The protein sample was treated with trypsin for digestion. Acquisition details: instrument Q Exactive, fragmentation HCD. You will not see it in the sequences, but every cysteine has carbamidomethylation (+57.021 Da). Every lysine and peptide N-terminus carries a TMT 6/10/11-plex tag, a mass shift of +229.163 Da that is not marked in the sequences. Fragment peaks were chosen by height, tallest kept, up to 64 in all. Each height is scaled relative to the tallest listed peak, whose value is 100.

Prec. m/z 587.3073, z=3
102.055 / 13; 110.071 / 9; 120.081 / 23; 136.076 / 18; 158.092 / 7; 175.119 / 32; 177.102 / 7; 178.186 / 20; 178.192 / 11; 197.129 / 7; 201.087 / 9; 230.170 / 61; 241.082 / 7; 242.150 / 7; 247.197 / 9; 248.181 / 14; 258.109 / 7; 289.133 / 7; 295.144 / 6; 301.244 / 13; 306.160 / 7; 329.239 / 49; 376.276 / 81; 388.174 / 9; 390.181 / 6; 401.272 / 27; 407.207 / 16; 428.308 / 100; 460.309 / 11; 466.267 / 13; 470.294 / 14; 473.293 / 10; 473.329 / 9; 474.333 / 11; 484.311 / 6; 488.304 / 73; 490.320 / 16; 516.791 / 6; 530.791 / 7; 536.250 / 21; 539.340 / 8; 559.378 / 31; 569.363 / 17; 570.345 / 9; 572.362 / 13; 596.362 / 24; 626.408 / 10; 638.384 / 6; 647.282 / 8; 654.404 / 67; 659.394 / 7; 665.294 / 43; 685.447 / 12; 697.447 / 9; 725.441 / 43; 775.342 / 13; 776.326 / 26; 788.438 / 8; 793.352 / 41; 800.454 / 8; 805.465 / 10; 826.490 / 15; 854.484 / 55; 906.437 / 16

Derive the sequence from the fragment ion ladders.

Precursor: m/z 587.3073; charge: 3+; neutral mass: 1758.900 Da.

Here is the y series, read from the C-terminus and starting from water plus a proton (19.018):
y1 175.119: +156.101 = R
y2 306.160: +131.041 = M
y3 407.207: +101.047 = T
y4 536.250: +129.043 = E
y5 665.294: +129.044 = E
y6 793.352: +128.058 = Q
y7 906.437: +113.085 = L/I
Last y ion to MH+: 853.47 = a stretch of undetermined residues

b series from the N-terminal end, starting value H+ (1.007):
b1 329.239: +328.232 = V with the terminal +229.16
b2 428.308: +99.069 = V
b4 654.404: +226.096 = maybe E + P; order not shown
b5 725.441: +71.037 = A
b6 854.484: +129.043 = E

So far the sequence reads VV[gap 226.096]AELQEETMR, with masses in place of the unread parts. Mass does not tell L from I, so L stands for either.

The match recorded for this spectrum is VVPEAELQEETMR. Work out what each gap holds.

The gap of 226.096 is PE, calculated 226.095.
Total: 1758.902 Da calculated, 1758.900 Da from the precursor.

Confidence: very high
Matched peaks: 175.119 y1+ | 306.160 y2+ | 407.207 y3+ | 536.250 y4+ | 665.294 y5+ | 793.352 y6+ | 906.437 y7+ | 329.239 b1+ | 428.308 b2+ | 654.404 b4+ | 725.441 b5+ | 854.484 b6+ | 158.092 y1-NH3+ | 289.133 y2-NH3+ | 390.181 y3-NH3+ | 647.282 y5-H2O+ | 775.342 y6-H2O+ | 776.326 y6-NH3+ | 388.174 y6-H2O++ | 301.244 a1+ | 626.408 a4+ | 697.447 a5+ | 826.490 a6+ | 197.129 int(VP) | 201.087 int(EA) | 242.150 int(LQ) | 258.109 int(QE) | 102.055 immonium E | 230.170 tag ion